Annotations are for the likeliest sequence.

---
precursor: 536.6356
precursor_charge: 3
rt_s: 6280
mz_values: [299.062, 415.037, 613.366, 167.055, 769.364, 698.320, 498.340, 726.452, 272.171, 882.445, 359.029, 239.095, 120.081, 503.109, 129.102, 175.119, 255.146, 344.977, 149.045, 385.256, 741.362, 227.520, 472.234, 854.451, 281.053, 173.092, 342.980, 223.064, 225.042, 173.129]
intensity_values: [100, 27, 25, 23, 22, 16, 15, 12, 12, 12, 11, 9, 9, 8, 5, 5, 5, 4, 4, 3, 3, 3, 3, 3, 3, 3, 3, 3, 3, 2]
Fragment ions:
ion	m/z
y1	175.119
y2-NH3	255.146
y2	272.171
y3	385.256
b3	472.234
y4	498.340
y5	613.366
b5	698.320
y6	726.452
b6	769.364
a7	854.451
b7	882.445
Peptide: RWEPEALLDLIPR
Chance of being right: 0.99
Elemental formula: C74H118N20O20 | Bond coverage: 9 of 12 | Protein match: Long-chain-fatty-acid-CoA ligase (MXAN_0216, Q1DFS5) | Species: Myxococcus xanthus | Neutral mass: 1606.885 Da | Residues the ladder does not order: R1-E3, P4-E5

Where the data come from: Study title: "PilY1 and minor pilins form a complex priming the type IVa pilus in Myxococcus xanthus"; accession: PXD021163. The analysed material came from Myxococcus xanthus DK 1622. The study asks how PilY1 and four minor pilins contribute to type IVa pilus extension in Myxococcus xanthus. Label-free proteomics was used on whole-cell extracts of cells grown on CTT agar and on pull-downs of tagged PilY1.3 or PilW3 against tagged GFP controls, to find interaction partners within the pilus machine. Recorded for this sample: strain: DK1622 derivative. The proteins were cleaved with trypsin. Spectra were acquired on Q Exactive.